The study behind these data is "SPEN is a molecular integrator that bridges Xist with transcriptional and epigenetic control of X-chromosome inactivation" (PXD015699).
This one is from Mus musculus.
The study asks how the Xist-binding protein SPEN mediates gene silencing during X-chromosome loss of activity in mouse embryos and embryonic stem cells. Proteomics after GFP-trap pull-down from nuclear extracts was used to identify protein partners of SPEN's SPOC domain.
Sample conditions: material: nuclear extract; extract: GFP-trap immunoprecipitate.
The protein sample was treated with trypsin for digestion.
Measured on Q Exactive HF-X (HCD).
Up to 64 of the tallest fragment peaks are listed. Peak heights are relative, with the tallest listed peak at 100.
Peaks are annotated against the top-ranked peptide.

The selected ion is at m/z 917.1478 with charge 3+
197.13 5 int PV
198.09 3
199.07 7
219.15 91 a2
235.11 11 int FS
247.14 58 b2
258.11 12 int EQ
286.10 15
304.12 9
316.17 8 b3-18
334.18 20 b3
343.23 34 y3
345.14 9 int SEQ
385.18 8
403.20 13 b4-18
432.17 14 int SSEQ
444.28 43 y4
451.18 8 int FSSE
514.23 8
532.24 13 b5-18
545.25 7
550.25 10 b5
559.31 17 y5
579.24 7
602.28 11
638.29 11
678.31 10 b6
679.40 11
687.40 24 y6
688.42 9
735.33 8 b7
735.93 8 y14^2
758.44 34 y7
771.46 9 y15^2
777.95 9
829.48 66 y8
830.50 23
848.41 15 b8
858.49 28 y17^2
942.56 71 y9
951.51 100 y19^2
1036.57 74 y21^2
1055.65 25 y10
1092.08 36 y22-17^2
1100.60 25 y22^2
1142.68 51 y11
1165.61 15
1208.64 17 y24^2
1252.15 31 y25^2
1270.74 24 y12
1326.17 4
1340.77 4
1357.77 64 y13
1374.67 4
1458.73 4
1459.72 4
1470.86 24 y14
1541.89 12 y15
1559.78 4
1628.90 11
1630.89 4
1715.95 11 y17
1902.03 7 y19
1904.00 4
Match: VFSSEQGLGESSALSQSIIAAKDTPVK
How sure: secure
Close rivals: n/a
Modified residues: none
Calculated mass: 2748.4182 Da
Bonds covered: 20 of 26
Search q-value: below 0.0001
Source protein: YLP motif-containing protein 1 (Ylpm1, Q9R0I7)
Taxon: Mus musculus
Measured neutral mass: 2748.422 Da